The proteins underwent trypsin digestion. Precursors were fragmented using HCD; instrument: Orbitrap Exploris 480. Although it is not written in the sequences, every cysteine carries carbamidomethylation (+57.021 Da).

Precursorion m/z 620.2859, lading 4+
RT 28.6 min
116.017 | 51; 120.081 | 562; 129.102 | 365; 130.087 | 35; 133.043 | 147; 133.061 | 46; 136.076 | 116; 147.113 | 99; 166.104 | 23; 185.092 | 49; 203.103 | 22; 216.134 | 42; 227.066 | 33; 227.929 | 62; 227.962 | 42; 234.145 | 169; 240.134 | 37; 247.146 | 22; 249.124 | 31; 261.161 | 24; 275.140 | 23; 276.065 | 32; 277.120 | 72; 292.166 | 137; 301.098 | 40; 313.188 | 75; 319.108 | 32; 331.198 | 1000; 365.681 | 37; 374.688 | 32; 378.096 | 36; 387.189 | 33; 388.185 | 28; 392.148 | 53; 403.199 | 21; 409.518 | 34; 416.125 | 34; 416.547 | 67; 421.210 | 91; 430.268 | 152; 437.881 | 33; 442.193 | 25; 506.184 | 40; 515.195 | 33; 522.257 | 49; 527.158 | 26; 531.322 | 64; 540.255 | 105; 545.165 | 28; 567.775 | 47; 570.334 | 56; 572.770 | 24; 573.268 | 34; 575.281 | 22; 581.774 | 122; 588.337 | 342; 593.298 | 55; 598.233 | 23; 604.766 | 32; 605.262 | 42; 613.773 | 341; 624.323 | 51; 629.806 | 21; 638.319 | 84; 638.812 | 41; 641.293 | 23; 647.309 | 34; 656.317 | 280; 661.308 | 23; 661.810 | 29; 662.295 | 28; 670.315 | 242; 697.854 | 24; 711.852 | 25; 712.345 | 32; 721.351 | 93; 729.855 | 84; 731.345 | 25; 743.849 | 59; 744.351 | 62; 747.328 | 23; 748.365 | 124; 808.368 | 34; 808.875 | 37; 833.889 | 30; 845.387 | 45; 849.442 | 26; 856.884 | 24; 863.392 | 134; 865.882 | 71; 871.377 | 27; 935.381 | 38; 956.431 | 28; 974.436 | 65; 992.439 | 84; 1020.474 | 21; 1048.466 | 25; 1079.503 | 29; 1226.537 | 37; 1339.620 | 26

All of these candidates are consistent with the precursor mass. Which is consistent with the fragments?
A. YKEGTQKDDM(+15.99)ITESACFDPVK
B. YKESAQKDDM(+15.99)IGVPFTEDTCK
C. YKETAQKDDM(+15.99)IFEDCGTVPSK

Pick C, YKETAQKDDM(+15.99)IFEDCGTVPSK. The counts of b and y ions that match are 3 for A, 3 for B and 27 for C.

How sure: very strong
Fragment assignments:
120.081	immonium F
129.102	y1-18
130.087	y1-17
133.043	immonium C(cam)
136.076	immonium Y
147.113	y1
166.104	y3^2+
185.092	internal PS
216.134	y2-18
234.145	y2
249.124	internal FE-28
261.161	internal IF
275.140	b2-17
276.065	internal DC
277.120	internal FE
292.166	b2
301.098	internal CGT-18
313.188	y3-18
319.108	internal CGT
331.198	y3
365.681	y7-18^2+
374.688	y7^2+
378.096	internal DDM(+15.99)
392.148	internal FED
403.199	b3-18
409.518	b10^3+
421.210	b3
430.268	y4
522.257	b4
531.322	y5
540.255	b9^2+
575.281	b5-18
588.337	y6
593.298	b5
604.766	b10-18^2+
605.262	b10-17^2+
613.773	b10^2+
661.308	b11-18^2+
661.810	b11-17^2+
670.315	b11^2+
721.351	b6
731.345	y7-17
743.849	b12^2+
744.351	b12^2+ isotope
748.365	y7
808.368	b13^2+
808.875	b13^2+ isotope
845.387	y8-18
849.442	b7
856.884	b14-18^2+
863.392	y8
865.882	b14^2+
974.436	y9-18
992.439	y9
1079.503	b9
1226.537	b10
1339.620	b11